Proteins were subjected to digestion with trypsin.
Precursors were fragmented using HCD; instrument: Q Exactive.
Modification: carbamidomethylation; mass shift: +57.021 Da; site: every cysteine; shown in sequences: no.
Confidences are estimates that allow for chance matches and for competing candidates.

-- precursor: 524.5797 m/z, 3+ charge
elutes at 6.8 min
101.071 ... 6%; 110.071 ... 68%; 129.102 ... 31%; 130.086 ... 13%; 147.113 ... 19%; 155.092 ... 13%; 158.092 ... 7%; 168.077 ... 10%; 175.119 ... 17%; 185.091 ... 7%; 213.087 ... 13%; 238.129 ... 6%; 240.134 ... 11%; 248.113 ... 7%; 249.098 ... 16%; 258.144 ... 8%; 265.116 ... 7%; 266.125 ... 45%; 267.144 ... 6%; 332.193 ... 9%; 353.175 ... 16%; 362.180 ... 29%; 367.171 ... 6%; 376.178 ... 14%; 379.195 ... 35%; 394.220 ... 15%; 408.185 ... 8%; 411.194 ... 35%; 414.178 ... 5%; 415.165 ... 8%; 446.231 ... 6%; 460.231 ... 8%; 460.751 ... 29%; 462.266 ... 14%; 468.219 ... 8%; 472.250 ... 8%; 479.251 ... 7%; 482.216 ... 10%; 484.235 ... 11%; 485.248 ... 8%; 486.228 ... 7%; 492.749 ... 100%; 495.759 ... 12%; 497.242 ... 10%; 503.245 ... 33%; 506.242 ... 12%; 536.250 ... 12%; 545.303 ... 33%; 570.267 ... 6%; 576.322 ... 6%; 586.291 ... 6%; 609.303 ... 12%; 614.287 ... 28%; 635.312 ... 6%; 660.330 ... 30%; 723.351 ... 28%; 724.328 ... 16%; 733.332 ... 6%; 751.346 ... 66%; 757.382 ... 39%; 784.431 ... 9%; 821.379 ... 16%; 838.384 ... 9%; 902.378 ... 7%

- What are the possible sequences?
  EAREQHPDM[+15.9949]SVTR (99%)

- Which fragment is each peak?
  * 175.119 = y1 +R
* 462.266 = y4 +SVT
* 609.303 = y5 +M[+15.9949]
* 724.328 = y6 +D
* 821.379 = y7 +P
* 411.194 = y7^2
* 486.228 = b4
* 614.287 = b5 +Q
* 751.346 = b6 +H
* 376.178 = b6^2
* 482.216 = b8^2 +PD
* 158.092 = y1-NH3
* 545.303 = y5-CH4SO
* 660.330 = y6-CH4SO
* 757.382 = y7-CH4SO
* 379.195 = y7-CH4SO^2
* 468.219 = b4-H2O
* 733.332 = b6-H2O
* 367.171 = b6-H2O^2
* 586.291 = a5
* 723.351 = a6
* 503.245 = precursor-CH4SO^3
* 485.248 = int(AREQ)
* 101.071 = imm(Q)
* 110.071 = imm(H)

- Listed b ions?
  b4, b5, b6 and b8.

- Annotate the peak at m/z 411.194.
  It is y7^2 at m/z 411.194: the last 7 residues (PDMSVTR), charge 2+.

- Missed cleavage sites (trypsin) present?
  Missed sites: 1, after R3.